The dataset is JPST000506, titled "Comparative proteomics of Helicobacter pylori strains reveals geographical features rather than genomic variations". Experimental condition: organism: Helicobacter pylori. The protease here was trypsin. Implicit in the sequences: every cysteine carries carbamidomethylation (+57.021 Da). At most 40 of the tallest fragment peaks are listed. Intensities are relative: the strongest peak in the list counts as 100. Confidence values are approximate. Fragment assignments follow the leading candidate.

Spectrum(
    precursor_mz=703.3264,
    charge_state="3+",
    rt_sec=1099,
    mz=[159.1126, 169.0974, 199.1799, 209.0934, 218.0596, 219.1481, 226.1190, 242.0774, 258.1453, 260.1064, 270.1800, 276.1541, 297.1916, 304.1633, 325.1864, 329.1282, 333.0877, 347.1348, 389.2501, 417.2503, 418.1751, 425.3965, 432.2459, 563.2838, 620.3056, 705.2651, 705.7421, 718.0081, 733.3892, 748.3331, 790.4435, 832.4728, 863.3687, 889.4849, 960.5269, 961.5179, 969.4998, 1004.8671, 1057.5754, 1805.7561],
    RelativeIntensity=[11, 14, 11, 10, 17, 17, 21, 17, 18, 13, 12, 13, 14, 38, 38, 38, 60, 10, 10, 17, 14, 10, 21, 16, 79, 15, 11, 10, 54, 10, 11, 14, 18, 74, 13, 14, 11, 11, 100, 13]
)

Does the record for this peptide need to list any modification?
No modifications to list.

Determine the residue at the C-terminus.
K (lysine).

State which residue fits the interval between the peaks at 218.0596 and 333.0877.
It works out to 115.0281, which fits aspartate (D) (residue mass 115.0269).

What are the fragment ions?
m/z 276.1541: y2
m/z 432.2459: y4
m/z 563.2838: y5
m/z 620.3056: y6
m/z 733.3892: y7
m/z 832.4728: y8
m/z 889.4849: y9
m/z 960.5269: y10
m/z 1057.5754: y11
m/z 218.0596: b2
m/z 333.0877: b3
m/z 705.2651: b6
m/z 258.1453: y2-H2O
m/z 169.0974: int(PA)
m/z 226.1190: int(PAG)
m/z 260.1064: int(CV)
m/z 270.1800: int(GVL)
m/z 325.1864: int(PAGV)
m/z 329.1282: int(CPA)

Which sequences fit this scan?
1. GCDICVSVCPAGVLGMGVEK | 99%

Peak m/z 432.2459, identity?
The identity of the m/z 432.2459 peak is y4: the last 4 residues (GVEK), charge 1+.

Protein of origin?
4Fe-4S dicluster domain-containing protein (EC547_02945, A0A024C430, Helicobacter pylori), residues 21 to 40 (other genes whose proteins hold it: 2).

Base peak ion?
Peak m/z 1057.5754 -> y11: the last 11 residues (PAGVLGMGVEK), charge 1+.

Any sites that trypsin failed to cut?
There are none.